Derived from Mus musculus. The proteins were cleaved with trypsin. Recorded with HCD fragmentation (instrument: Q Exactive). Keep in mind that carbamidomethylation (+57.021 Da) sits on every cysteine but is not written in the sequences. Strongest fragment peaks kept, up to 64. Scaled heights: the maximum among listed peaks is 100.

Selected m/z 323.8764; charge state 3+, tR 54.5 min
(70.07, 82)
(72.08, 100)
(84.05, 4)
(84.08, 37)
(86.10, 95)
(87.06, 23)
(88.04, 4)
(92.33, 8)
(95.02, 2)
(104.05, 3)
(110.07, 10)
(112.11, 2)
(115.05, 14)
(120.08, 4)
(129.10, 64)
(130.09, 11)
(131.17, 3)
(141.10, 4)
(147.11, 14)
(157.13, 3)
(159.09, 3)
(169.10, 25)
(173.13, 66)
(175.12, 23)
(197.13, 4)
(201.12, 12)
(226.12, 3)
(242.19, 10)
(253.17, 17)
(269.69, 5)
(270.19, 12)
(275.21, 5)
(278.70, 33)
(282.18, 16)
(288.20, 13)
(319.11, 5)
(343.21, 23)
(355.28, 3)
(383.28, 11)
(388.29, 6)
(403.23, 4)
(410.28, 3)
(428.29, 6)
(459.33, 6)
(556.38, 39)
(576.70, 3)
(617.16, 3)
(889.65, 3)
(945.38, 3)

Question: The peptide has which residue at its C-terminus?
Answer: Lysine, written K.

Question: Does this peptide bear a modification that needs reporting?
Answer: No, none to report.

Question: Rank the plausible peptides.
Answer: {"GGVSLPALKK": "99%"}

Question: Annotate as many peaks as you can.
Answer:
ion	m/z
y1 +K	147.11
y2 +K	275.21
y3 +L	388.29
y4 +A	459.33
y5 +P	556.38
y5++	278.70
y8++ +VSL	428.29
b2 +GG	115.05
y1-H2O	129.10
y1-NH3	130.09
a2	87.06
int PA-CO	141.10
int PA	169.10
int SL-CO	173.13
int SL	201.12
int LK	242.19
int LPA	282.18
int PALK	410.28
imm P	70.07
imm V	72.08
imm K-NH3	84.08
imm L/I	86.10

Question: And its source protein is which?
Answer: Histone H1.5 (H1-5, P43276), residues 55 to 64; it is shared, with other genes numbering 1.

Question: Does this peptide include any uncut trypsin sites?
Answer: The missed-cleavage count is 1, with no cut after K9.